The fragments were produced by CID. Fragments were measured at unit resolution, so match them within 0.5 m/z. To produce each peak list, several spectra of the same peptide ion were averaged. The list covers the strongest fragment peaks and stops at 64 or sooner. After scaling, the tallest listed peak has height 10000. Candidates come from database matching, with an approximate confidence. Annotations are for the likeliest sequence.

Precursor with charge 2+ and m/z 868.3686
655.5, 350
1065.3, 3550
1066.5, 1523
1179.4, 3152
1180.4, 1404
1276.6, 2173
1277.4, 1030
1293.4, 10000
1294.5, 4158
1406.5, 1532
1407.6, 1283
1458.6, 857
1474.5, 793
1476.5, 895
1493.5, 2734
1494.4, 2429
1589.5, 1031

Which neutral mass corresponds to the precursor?
Evaluating 2 × (m/z − 1.00728) gives 1734.723 Da.

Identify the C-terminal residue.
Residue: lysine (K).

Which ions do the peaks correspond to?
y11: 1293.4
y11 iso1: 1294.5
y9: 1065.3
y10: 1179.4
y13: 1493.5
y13 iso1: 1494.4
y12: 1406.5
y9 iso1: 1066.5
y10 iso1: 1180.4
y12 iso1: 1407.6
b14: 1589.5
y13-NH3: 1476.5
b13: 1474.5

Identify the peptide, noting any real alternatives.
{"NQSINNNM[+15.9949]NNENADK": "99%"}

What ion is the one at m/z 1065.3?
Assignment for m/z 1065.3: y9, i.e. the last 9 residues (NMNNENADK), charge 1+.

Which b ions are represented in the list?
b13 and b14.

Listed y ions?
y9, y10, y11, y12 and y13.

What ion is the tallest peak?
mz=1293.4; ion=y11; description=the last 11 residues (NNNMNNENADK), charge 1+